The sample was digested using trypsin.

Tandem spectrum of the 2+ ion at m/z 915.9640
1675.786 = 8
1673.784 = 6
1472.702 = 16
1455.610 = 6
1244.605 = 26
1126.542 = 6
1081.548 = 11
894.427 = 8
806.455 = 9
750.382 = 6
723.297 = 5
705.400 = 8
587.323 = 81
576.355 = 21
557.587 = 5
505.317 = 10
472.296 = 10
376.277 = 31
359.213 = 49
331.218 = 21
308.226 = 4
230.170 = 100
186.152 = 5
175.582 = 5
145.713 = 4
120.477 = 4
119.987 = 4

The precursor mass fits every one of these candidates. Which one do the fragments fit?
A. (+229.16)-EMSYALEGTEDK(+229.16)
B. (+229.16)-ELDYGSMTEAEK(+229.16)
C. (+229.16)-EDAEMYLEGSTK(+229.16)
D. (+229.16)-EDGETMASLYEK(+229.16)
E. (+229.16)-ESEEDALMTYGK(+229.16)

Answer: B
Compare the matched b and y ions: 3 for A, 14 for B, 3 for C, 4 for D and 3 for E.

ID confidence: very high, 99%
Ion assignments: y1 376.277 | y2 505.317 | y3 576.355 | y4 705.400 | y5 806.455 | y8 1081.548 | y9 1244.605 | y11 1472.702 | b1 359.213 | b2 472.296 | b3 587.323 | b4 750.382 | b6 894.427 | b8 1126.542 | a1 331.218 | whole tag 230.170